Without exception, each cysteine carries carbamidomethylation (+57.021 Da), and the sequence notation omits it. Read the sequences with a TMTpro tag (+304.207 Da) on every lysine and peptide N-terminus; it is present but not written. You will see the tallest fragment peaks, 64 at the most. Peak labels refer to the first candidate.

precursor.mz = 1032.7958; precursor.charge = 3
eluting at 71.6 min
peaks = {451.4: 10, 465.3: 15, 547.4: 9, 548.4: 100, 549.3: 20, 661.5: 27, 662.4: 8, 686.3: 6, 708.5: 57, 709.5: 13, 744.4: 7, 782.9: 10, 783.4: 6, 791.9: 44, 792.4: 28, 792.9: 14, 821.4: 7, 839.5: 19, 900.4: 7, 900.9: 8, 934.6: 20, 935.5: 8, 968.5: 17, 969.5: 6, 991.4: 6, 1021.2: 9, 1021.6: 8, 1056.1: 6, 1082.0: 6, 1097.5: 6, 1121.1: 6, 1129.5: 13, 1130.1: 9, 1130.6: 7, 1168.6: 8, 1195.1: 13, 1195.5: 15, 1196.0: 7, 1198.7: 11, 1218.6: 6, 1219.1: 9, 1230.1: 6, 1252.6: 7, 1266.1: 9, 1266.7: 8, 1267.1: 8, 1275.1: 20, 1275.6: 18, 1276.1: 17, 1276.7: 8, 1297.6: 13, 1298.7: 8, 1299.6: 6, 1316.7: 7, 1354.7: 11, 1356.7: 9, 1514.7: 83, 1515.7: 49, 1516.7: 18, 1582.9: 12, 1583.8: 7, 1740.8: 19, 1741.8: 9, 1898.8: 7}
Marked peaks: 451.4 y1; 465.3 b1; 548.4 y2; 549.3 y2 iso1; 661.5 b3; 662.4 b3 iso1; 708.5 y3; 709.5 y3 iso1; 782.9 y11-18^2; 791.9 y11^2; 821.4 b4; 839.5 y4; 900.4 y13^2; 934.6 b5; 935.5 b5 iso1; 968.5 y5; 969.5 y5 iso1; 991.4 b15-18^2; 1021.6 b6; 1056.1 b16-18^2; 1082.0 y16^2; 1097.5 y6; 1129.5 b17^2 or y17-18^2; 1168.6 b7; 1195.1 b18^2; 1198.7 y7; 1218.6 y18^2; 1266.1 b19-18^2; 1275.1 b19^2; 1297.6 b8; 1298.7 b8 iso1; 1316.7 y20^2; 1354.7 b9; 1356.7 y9; 1514.7 b10; 1515.7 b10 iso1; 1582.9 y11; 1583.8 y11 iso1; 1740.8 b12; 1741.8 b12 iso1; 1898.8 b14
Rank 1: CPVCLSM[Oxidation]EGCPEGTTEEMCPK (0.99)
Modified residues: oxidation on M7 | Molecular formula: C113[13C]14H208N28[15N]4O44S6 | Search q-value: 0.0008 | Order taken from the database: P2-V3, P11-E12, G13-T14

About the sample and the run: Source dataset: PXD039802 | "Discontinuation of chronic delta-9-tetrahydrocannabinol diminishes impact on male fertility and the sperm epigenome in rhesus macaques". The sample originates from Macaca mulatta. Peptides were produced with trypsin as the protease. Instrument used: Orbitrap Fusion. Fragment masses are of low resolution, good to about 0.5 m/z.